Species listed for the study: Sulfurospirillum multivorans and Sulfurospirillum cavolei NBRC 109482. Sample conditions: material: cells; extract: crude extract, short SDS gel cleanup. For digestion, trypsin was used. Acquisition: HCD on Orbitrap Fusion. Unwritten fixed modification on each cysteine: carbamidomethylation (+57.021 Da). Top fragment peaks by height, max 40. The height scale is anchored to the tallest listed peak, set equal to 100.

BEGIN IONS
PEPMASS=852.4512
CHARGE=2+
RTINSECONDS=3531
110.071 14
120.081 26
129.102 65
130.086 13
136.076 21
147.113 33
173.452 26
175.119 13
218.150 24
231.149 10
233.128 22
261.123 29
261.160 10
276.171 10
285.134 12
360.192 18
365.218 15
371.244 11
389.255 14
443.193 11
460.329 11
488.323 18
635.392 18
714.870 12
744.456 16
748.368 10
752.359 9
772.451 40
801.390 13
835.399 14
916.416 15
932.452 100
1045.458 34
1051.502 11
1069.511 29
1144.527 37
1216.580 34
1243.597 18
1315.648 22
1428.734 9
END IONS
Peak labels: 147.113 (y1 +K), 218.150 (y2 +A), 365.218 (y3 +F), 748.368 (y6 +YGY), 835.399 (y7 +S), 932.452 (y8 +P), 1069.511 (y9 +H), 1216.580 (y10 +F), 1315.648 (y11 +V), 1428.734 (y12 +I), 714.870 (y12^2), 276.171 (b2 +KF), 389.255 (b3 +I), 488.323 (b4 +V), 635.392 (b5 +F), 772.451 (b6 +H), 129.102 (y1-H2O), 130.086 (y1-NH3), 1051.502 (y9-H2O), 371.244 (b3-H2O), 460.329 (a4), 744.456 (a6), 261.160 (int. FI), 285.134 (int. FH), 110.071 (immonium H), 120.081 (immonium F), 136.076 (immonium Y)
Sequence: KFIVFHPSYGYFAK - 0.99
Elemental formula: C87H118N18O18 | Theoretical neutral mass: 1702.8871 Da | Matched intensity: 71% | Cleavages seen: 10 of 13 | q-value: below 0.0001 | Protein's organism: Sulfurospirillum multivorans